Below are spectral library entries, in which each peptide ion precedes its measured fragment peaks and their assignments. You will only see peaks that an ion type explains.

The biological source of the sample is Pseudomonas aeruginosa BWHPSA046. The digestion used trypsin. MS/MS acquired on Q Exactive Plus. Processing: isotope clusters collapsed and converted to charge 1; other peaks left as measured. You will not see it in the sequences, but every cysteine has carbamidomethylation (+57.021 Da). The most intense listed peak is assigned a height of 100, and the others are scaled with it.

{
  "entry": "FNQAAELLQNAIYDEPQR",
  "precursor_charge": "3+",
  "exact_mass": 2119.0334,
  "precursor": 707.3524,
  "mz_array": [101.071, 102.056, 120.081, 136.076, 158.093, 175.119, 400.229, 529.277, 644.292, 661.297, 774.377, 807.359, 830.436, 920.448, 991.481, 1105.526, 1200.603],
  "intensity_array": [7, 3, 23, 27, 4, 29, 9, 13, 3, 4, 4, 32, 100, 15, 3, 7, 3],
  "ann": ["imm(Q)", "imm(E)", "imm(F)", "imm(Y)", "y1-NH3", "y1", "y3", "y4", "y5", "b6", "b7", "y6", "y14++", "y7", "y8", "y9", "b11"]
}
Confidence: confident, 99%

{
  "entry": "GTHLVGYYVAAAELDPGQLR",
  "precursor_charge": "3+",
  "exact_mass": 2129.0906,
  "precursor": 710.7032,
  "mz_array": [171.113, 175.120, 201.087, 285.672, 409.219, 495.755, 570.336, 668.342, 685.370, 714.378, 728.374, 798.450, 891.438, 927.495, 990.514, 998.533, 1061.543, 1069.571],
  "intensity_array": [4, 19, 7, 6, 5, 4, 100, 4, 7, 9, 7, 9, 29, 16, 8, 12, 7, 4],
  "ann": ["internal VA", "y1", "internal AE", "y5++", "b4", "b9++", "y5", "y6-NH3", "y6", "b14-H2O++", "b7", "y7", "b8", "y8", "b9", "y9", "b10", "y10"]
}
Confidence: confident, 99%

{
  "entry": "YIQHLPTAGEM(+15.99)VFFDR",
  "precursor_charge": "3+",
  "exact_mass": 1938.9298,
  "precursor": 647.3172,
  "mz_array": [136.076, 158.092, 175.119, 187.072, 219.117, 223.155, 247.110, 249.160, 251.151, 259.075, 266.125, 277.087, 277.154, 290.147, 316.097, 334.108, 379.210, 405.145, 415.697, 420.185, 437.215, 453.746, 514.278, 542.272, 566.269, 567.260, 584.283, 627.359, 655.356, 683.352, 766.386, 830.383, 835.447, 853.457, 895.433, 952.455, 981.516, 1016.459, 1023.494, 1110.556, 1221.589],
  "intensity_array": [27, 2, 27, 7, 8, 5, 3, 20, 7, 5, 5, 5, 6, 4, 6, 6, 8, 3, 5, 5, 32, 3, 4, 19, 4, 3, 100, 13, 53, 55, 17, 13, 5, 5, 5, 16, 8, 4, 5, 19, 6],
  "ann": ["imm(Y)", "y1-NH3", "y1", "internal GE", "internal M(+15.99)V-CO", "internal HL-CO", "internal M(+15.99)V", "a2", "internal HL", "internal EM(+15.99)-H2O", "internal QH", "internal EM(+15.99)", "b2", "y2", "internal GEM(+15.99)-H2O", "internal GEM(+15.99)", "internal IQH", "internal AGEM(+15.99)", "y6++", "y3-NH3", "y3", "b8-H2O++", "a4", "b4", "y4-H2O", "y4-NH3", "y4", "a5", "b5", "y5", "y6-CH4SO", "y6", "b7-H2O", "b7", "y7-CH4SO", "y8-CH4SO", "b9", "y8", "y9-CH4SO", "b10", "y11-CH4SO"]
}
Confidence: confident, 99%

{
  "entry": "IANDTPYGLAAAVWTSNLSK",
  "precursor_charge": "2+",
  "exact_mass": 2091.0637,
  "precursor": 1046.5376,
  "mz_array": [159.092, 185.129, 230.077, 299.173, 301.114, 313.115, 318.148, 331.125, 402.162, 414.199, 431.230, 497.237, 502.269, 515.248, 548.307, 573.304, 649.356, 835.427, 934.499, 998.495, 1005.543, 1038.013, 1076.575, 1147.607, 1260.696, 1317.721, 1577.828],
  "intensity_array": [6, 6, 5, 4, 2, 3, 3, 5, 7, 7, 4, 7, 2, 16, 12, 5, 14, 37, 13, 3, 16, 3, 28, 39, 4, 21, 100],
  "ann": ["imm(W)", "b2", "internal ND", "b3", "internal AND", "internal NDT-H2O", "internal PYG", "internal NDT", "internal ANDT", "b4", "internal PYGL", "b5-H2O", "internal PYGLA", "b5", "y5", "internal PYGLAA", "y6", "y7", "y8", "b10-H2O", "y9", "p-NH3++", "y10", "y11", "y12", "y13", "y15"]
}
Confidence: confident, 99%